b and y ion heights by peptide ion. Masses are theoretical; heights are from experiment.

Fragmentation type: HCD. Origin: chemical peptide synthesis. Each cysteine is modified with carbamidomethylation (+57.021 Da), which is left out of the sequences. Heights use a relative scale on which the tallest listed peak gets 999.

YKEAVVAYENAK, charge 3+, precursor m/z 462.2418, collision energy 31
147.113 100 y1
218.150 110 y2
292.166 120 b2
296.160 20 b5++
312.653 70 y5++
332.193 280 y3
348.172 20 y6++
421.208 60 b3
461.235 430 y4
492.245 160 b4
591.314 599 b5
624.299 779 y5
690.382 140 b6
695.336 999 y6
761.419 40 b7
794.404 160 y7

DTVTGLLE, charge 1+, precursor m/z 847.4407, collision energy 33
217.082 436 b2
261.145 999 y2
316.150 239 b3
417.198 352 b4
474.219 577 b5
532.298 169 y5
587.304 929 b6

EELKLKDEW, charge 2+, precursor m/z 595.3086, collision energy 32
205.097 999 y1
259.092 954 b2
334.140 75 y2
372.177 89 b3
409.724 149 y6++
466.266 358 y7++
493.264 253 b8++
500.271 60 b4
530.787 60 y8++
577.262 641 y4
613.356 239 b5
690.346 999 y5
741.451 60 b6
818.441 895 y6
856.477 134 b7
931.525 567 y7
985.520 328 b8
1060.567 60 y8

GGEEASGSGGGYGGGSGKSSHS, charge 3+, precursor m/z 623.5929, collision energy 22
115.050 60 b2
243.109 10 y2
244.093 160 b3
373.135 180 b4
373.675 10 y8++
417.173 20 y4
430.696 40 y10++
444.173 230 b5
512.228 20 y11++
531.205 150 b6
540.739 50 y12++
569.250 160 y13++
588.226 110 b7
597.760 280 y14++
641.276 549 y15++
669.787 729 y16++
675.258 40 b8
713.303 999 y17++
732.279 20 b9
748.822 509 y18++
813.343 190 y19++
813.835 110 b20++
860.386 20 y10
877.864 20 y20++

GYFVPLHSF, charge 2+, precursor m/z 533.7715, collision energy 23
166.086 30 y1
221.092 180 b2
253.118 30 y2
300.661 40 y5++
368.160 549 b3
390.177 60 y3
423.729 70 y7++
467.229 150 b4
503.261 20 y4
600.314 999 y5
699.382 300 y6
846.451 350 y7

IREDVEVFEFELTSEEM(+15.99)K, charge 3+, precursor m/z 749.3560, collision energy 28
147.113 40 y1
294.148 180 y2
371.690 30 b6++
421.224 120 b7++
423.191 120 y3
494.759 120 b8++
514.262 40 b4
552.233 150 y4
559.280 310 b9++
613.330 90 b5
632.814 80 b10++
639.265 539 y5
697.335 40 b11++
740.313 769 y6
742.373 589 b6
804.401 40 b13++
841.441 999 b7
853.397 589 y7
982.440 390 y8
988.510 460 b8
1117.552 939 b9
1129.508 330 y9
1258.551 110 y10
1264.621 160 b10
1393.663 260 b11

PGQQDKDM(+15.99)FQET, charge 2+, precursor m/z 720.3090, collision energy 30
120.066 210 y1
155.081 180 b2
249.108 150 y2
283.140 689 b3
377.167 210 y3
385.177 30 b7++
411.199 559 b4
458.695 120 b8++
524.235 110 y4
526.226 689 b5
532.229 250 b9++
579.243 130 y9++
596.259 689 b10++
643.272 120 y10++
654.321 260 b6
660.780 999 b11++
671.271 90 y5
671.783 40 y11++
769.348 260 b7
914.392 140 y7
916.383 230 b8
1029.419 150 y8
1063.451 310 b9
1157.478 130 y9
1191.510 200 b10
1285.536 30 y10
1342.558 130 y11

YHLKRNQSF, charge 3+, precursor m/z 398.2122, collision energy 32
166.086 759 y1
253.118 130 y2
301.130 999 b2
390.212 40 y6++
406.730 100 b6++
414.214 150 b3
446.754 70 y7++
470.759 40 b7++
514.275 60 b8++
515.283 270 y8++
651.321 90 y5
779.416 260 y6
892.500 170 y7

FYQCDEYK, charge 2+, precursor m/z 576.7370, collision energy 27
147.113 70 y1
310.176 150 y2
311.139 180 b2
421.671 90 y6++
503.203 160 y7++
554.246 80 y4
714.276 400 y5
842.335 999 y6
1005.398 370 y7

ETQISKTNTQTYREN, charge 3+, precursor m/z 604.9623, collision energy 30
231.098 90 b2
359.156 110 b3
418.204 80 y3
581.268 330 y4
627.807 150 y10++
671.323 999 y11++
682.315 769 y5
727.865 679 y12++
791.895 260 y13++
810.374 230 y6
1025.465 90 y8
1126.512 240 y9